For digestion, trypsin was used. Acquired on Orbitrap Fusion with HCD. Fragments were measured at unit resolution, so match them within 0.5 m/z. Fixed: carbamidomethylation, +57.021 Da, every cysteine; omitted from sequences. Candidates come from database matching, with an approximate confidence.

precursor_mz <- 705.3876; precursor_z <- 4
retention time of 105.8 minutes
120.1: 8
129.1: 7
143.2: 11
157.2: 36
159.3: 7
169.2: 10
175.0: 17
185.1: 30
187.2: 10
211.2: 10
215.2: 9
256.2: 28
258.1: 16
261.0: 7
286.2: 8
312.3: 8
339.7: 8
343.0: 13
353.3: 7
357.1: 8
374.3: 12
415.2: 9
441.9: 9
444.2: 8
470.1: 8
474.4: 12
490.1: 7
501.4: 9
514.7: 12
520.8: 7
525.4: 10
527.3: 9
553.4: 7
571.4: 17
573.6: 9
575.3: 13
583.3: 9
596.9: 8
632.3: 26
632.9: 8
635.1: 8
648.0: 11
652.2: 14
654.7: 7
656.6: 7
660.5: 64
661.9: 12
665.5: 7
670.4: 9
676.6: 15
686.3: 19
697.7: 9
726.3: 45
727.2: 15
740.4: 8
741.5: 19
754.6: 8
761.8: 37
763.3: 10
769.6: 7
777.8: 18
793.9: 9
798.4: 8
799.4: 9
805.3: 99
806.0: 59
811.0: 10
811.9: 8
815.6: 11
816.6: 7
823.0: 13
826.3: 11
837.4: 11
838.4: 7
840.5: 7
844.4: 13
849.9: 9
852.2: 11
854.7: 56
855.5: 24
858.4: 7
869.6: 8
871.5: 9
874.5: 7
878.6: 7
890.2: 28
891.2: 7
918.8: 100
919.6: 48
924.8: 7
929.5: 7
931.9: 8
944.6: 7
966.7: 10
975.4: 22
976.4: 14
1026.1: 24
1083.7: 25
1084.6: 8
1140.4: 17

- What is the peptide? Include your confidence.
  ALAADVLDTLGAVSAMGLTAIHIGRPER, probability 0.99

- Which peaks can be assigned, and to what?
  157.2 -> a2 or y1-H2O | 175.0 -> y1 | 185.1 -> b2 | 256.2 -> b3 | 286.2 -> y2-H2O | 575.3 -> y10^2 | 660.5 -> y12^2 | 726.3 -> y13^2 | 761.8 -> y14^2 | 805.3 -> y15^2 | 854.7 -> y16^2 | 890.2 -> y17^2 | 918.8 -> y18^2 | 975.4 -> y19^2

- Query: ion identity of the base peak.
  m/z 918.8 is y18^2: the last 18 residues (GAVSAMGLTAIHIGRPER), charge 2+.